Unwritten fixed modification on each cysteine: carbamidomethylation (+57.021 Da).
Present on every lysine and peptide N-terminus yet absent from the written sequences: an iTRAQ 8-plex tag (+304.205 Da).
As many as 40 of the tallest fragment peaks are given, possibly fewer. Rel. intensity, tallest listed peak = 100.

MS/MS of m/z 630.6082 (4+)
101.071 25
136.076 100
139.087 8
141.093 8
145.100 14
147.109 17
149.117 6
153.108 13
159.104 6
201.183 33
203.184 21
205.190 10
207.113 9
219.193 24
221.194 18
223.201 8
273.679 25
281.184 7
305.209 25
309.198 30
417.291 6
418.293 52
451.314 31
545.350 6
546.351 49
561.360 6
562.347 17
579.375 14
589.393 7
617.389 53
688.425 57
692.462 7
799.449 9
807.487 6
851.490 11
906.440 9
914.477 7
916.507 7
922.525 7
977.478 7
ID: LQAAYAGDKADDIQK
Estimated confidence: confident
Mods: only the fixed ones
Molecular formula: C90[13C]21H183N28[15N]3O34
Precursor mass error: -4.9 ppm
Intensity explained: 63%
Backbone bonds with an ion: 11 of 14
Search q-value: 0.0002
Protein: Spectrin beta chain (SPTBN1, A0A8C2XT25)
Location: 1906-1920
Order not fixed by the main ion series: G7-A10
Ions assigned: 101.071 (imm Q) | 136.076 (imm Y) | 305.209 (tag ion) | 418.293 (b(1)) | 451.314 (y(1)) | 546.351 (b(2)) | 561.360 (y(2)-18) | 562.347 (y(2)-17) | 579.375 (y(2)) | 589.393 (a(3)) | 617.389 (b(3)) | 688.425 (b(4)) | 692.462 (y(3)) | 799.449 (b(10)^2) | 807.487 (y(4)) | 851.490 (b(5)) | 914.477 (b(12)^2) | 916.507 (y(11)^2) | 922.525 (b(6))

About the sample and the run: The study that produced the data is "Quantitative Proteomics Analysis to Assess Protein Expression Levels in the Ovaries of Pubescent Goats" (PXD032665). The sample was obtained from Capra hircus. Sample conditions: strain: Anhui white goat; material: ovary; itraq mix: prepubertal and pubertal ovaries. Proteolysis was carried out with trypsin. Acquisition was done on Q Exactive HF.